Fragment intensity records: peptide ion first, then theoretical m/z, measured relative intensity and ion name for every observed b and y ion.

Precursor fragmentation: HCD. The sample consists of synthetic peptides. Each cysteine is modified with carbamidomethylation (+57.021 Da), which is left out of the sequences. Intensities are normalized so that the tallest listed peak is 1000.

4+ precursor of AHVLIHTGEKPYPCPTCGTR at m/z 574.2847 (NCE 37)
1. 175.119;70 = y1+
2. 209.103;730 = b2+
3. 308.172;300 = b3+
4. 333.188;70 = y3+
5. 336.203;60 = b6++
6. 346.163;100 = y6++
7. 386.727;10 = b7++
8. 421.256;200 = b4+
9. 426.179;30 = y7++
10. 449.579;20 = b12+++
11. 474.705;80 = y8++
12. 479.759;30 = b9++
13. 481.930;10 = b13+++
14. 493.219;170 = y4+
15. 534.340;130 = b5+
16. 535.273;30 = b14+++
17. 543.806;20 = b10++
18. 592.333;20 = b11++
19. 594.266;190 = y5+
20. 601.307;10 = b16+++
21. 668.810;20 = y11++
22. 671.399;20 = b6+
23. 673.864;10 = b12++
24. 691.319;1000 = y6+
25. 772.446;10 = b7+
26. 812.366;30 = y14++
27. 851.350;140 = y7+
28. 880.896;10 = y15++
29. 937.438;10 = y16++
30. 948.403;330 = y8+
31. 958.510;20 = b9+
32. 1111.466;30 = y9+
33. 1208.519;130 = y10+

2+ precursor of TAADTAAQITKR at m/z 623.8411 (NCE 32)
1. 173.092;1000 = b2+
2. 175.119;220 = y1+
3. 244.129;220 = b3+
4. 303.214;80 = y2+
5. 358.724;50 = y6++
6. 359.156;280 = b4+
7. 394.243;60 = y7++
8. 404.262;250 = y3+
9. 444.767;280 = y8++
10. 460.204;90 = b5+
11. 502.280;230 = y9++
12. 517.346;220 = y4+
13. 531.241;60 = b6+
14. 537.799;640 = y10++
15. 573.317;280 = y11++
16. 602.278;40 = b7+
17. 645.404;430 = y5+
18. 716.441;900 = y6+
19. 730.337;20 = b8+
20. 787.478;800 = y7+
21. 843.421;20 = b9+
22. 888.526;730 = y8+
23. 1003.553;780 = y9+
24. 1074.590;950 = y10+
25. 1145.627;50 = y11+

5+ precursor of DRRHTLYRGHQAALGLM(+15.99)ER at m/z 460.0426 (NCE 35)
1. 175.119;370 = y1+
2. 214.622;20 = b3++
3. 226.102;20 = y3++
4. 282.644;60 = y4++
5. 283.151;30 = b4++
6. 304.162;240 = y2+
7. 311.155;10 = y5++
8. 367.697;20 = y6++
9. 385.876;20 = b9+++
10. 428.236;20 = b3+
11. 431.562;460 = b10+++
12. 451.197;500 = y3+
13. 474.248;730 = b11+++
14. 497.927;1000 = b12+++
15. 521.606;970 = b13+++
16. 559.301;190 = b14+++
17. 564.281;80 = y4+
18. 565.295;30 = b4+
19. 578.310;400 = b9++
20. 621.302;210 = y5+
21. 646.840;20 = b10++
22. 710.869;20 = b11++
23. 734.387;30 = y6+
24. 746.387;20 = b12++
25. 781.906;40 = b13++
26. 866.959;20 = b15++

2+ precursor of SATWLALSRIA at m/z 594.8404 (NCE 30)
1. 159.076;110 = b2+
2. 203.139;50 = y2+
3. 260.124;110 = b3+
4. 359.240;80 = y3+
5. 446.203;70 = b4+
6. 446.272;260 = y4+
7. 465.282;20 = y8++
8. 493.775;20 = b9++
9. 559.287;30 = b5+
10. 559.356;320 = y5+
11. 630.393;1000 = y6+
12. 743.477;690 = y7+
13. 929.557;210 = y8+
14. 986.542;90 = b9+
15. 1030.604;60 = y9+

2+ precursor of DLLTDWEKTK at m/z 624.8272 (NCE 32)
1. 147.113;60 = y1+
2. 229.118;730 = b2+
3. 248.160;90 = y2+
4. 342.202;110 = b3+
5. 376.255;190 = y3+
6. 403.706;40 = y6++
7. 443.250;50 = b4+
8. 454.230;80 = y7++
9. 505.298;120 = y4+
10. 510.772;210 = y8++
11. 567.314;40 = y9++
12. 691.377;290 = y5+
13. 806.404;360 = y6+
14. 907.452;1000 = y7+
15. 1020.536;460 = y8+

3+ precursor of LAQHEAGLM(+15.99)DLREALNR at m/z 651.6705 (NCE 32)
1. 175.119;90 = y1+
2. 185.128;90 = b2+
3. 313.187;70 = b3+
4. 436.259;1000 = y7++
5. 450.246;80 = b4+
6. 473.283;50 = y4+
7. 579.289;130 = b5+
8. 623.832;10 = y10++
9. 650.326;60 = b6+
10. 652.343;940 = y11++
11. 687.862;380 = y12++
12. 707.347;30 = b7+
13. 752.383;380 = y13++
14. 820.431;30 = b8+
15. 820.912;400 = y14++
16. 871.511;10 = y7+
17. 884.942;60 = y15++
18. 920.460;30 = y16++
19. 967.467;10 = b9+
20. 1082.494;60 = b10+

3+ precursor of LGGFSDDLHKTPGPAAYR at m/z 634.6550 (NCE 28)
1. 171.113;160 = b2+
2. 175.119;30 = y1+
3. 228.134;120 = b3+
4. 289.158;40 = y5++
5. 366.195;150 = y7++
6. 375.203;30 = b4+
7. 416.719;30 = y8++
8. 480.767;40 = y9++
9. 535.767;20 = b10++
10. 549.296;70 = y10++
11. 577.309;90 = y5+
12. 586.291;110 = b11++
13. 605.838;60 = y11++
14. 634.331;410 = y6+
15. 634.817;200 = b12++
16. 663.352;80 = y12++
17. 692.289;20 = b7+
18. 720.865;100 = y13++
19. 731.383;490 = y7+
20. 764.381;430 = y14++
21. 832.431;200 = y8+
22. 837.915;140 = y15++
23. 866.426;440 = y16++
24. 894.937;1000 = y17++
25. 942.432;20 = b9+
26. 960.526;90 = y9+
27. 1070.526;20 = b10+
28. 1097.585;30 = y10+
29. 1171.574;30 = b11+

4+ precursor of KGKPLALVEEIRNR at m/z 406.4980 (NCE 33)
1. 175.119;110 = y1+
2. 186.124;80 = b2+
3. 262.681;10 = b5++
4. 279.677;420 = y4++
5. 289.162;50 = y2+
6. 298.200;20 = b6++
7. 314.219;60 = b3+
8. 343.533;10 = y8+++
9. 344.198;140 = y5++
10. 354.742;10 = b7++
11. 408.720;400 = y6++
12. 411.271;20 = b4+
13. 437.258;80 = y11+++
14. 458.254;1000 = y7++
15. 498.963;10 = y13+++
16. 514.796;790 = y8++
17. 524.355;20 = b5+
18. 550.315;840 = y9++
19. 558.347;20 = y4+
20. 595.393;30 = b6+
21. 606.857;130 = y10++
22. 655.383;220 = y11++
23. 687.390;10 = y5+
24. 816.432;20 = y6+

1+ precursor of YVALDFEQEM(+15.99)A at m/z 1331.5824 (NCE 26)
1. 237.090;440 = y2+
2. 263.139;310 = b2+
3. 334.176;550 = b3+
4. 366.133;410 = y3+
5. 447.260;110 = b4+
6. 494.192;800 = y4+
7. 562.287;540 = b5+
8. 623.234;300 = y5+
9. 709.356;480 = b6+
10. 770.303;640 = y6+
11. 838.398;850 = b7+
12. 885.329;230 = y7+
13. 966.457;690 = b8+
14. 998.414;300 = y8+
15. 1069.451;400 = y9+
16. 1095.499;1000 = b9+
17. 1242.535;300 = b10+

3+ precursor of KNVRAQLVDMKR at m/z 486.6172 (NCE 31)
1. 175.119;246 = y1+
2. 217.631;43 = y3++
3. 275.144;14 = y4++
4. 303.214;14 = y2+
5. 324.679;58 = y5++
6. 349.209;29 = b6++
7. 405.751;72 = b7++
8. 434.254;145 = y3+
9. 455.285;29 = b8++
10. 512.799;43 = b9++
11. 549.281;261 = y4+
12. 558.819;43 = y9++
13. 608.353;232 = y10++
14. 648.350;145 = y5+
15. 665.375;1000 = y11++
16. 697.410;29 = b6+
17. 761.434;58 = y6+
18. 810.494;43 = b7+
19. 909.563;14 = b8+
20. 1155.630;14 = b10+

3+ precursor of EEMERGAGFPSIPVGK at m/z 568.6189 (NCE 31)
1. 147.113;60 = y1+
2. 200.631;10 = y4++
3. 204.134;200 = y2+
4. 259.092;60 = b2+
5. 303.203;30 = y3+
6. 349.216;1000 = y7++
7. 400.255;970 = y4+
8. 422.750;10 = y8++
9. 513.340;100 = y5+
10. 593.341;10 = y12++
11. 600.372;260 = y6+
12. 657.862;50 = y13++
13. 697.424;940 = y7+
14. 723.382;230 = y14++
15. 787.903;50 = y15++
16. 860.357;250 = b8+
17. 901.514;20 = y9+
18. 1007.425;220 = b9+
19. 1029.573;40 = y11+

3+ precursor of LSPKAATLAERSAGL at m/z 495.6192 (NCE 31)
1. 132.102;200 = y1+
2. 189.123;180 = y2+
3. 201.123;370 = b2+
4. 335.200;10 = b7++
5. 347.193;10 = y4+
6. 352.190;90 = y7++
7. 408.732;30 = y8++
8. 497.308;20 = b5+
9. 503.294;160 = y5+
10. 568.345;60 = b6+
11. 569.833;20 = b11++
12. 594.341;100 = y12++
13. 613.349;40 = b12++
14. 632.336;530 = y6+
15. 642.867;630 = y13++
16. 648.867;80 = b13++
17. 669.393;270 = b7+
18. 677.378;180 = b14++
19. 686.383;160 = y14++
20. 703.373;1000 = y7+
21. 782.477;90 = b8+
22. 816.457;160 = y8+
23. 853.514;10 = b9+
24. 917.505;80 = y9+
25. 988.542;70 = y10+
26. 1059.579;160 = y11+

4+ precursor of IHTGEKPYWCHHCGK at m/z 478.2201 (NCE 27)
1. 147.113;20 = y1+
2. 204.134;20 = y2+
3. 251.116;100 = y4++
4. 251.150;360 = b2+
5. 319.645;20 = y5++
6. 352.198;50 = b3+
7. 364.165;90 = y3+
8. 399.660;20 = y6++
9. 415.508;350 = y9+++
10. 458.206;30 = y10+++
11. 470.552;20 = b11+++
12. 492.700;90 = y7++
13. 501.224;110 = y4+
14. 520.227;140 = y12+++
15. 538.262;80 = b5+
16. 553.910;1000 = y13+++
17. 574.232;130 = y8++
18. 588.589;60 = b14+++
19. 599.596;400 = y14+++
20. 622.758;550 = y9++
21. 638.283;60 = y5+
22. 666.357;40 = b6+
23. 686.806;40 = y10++
24. 751.327;40 = y11++
25. 779.838;50 = y12++
26. 798.313;40 = y6+
27. 830.361;30 = y13++
28. 984.393;30 = y7+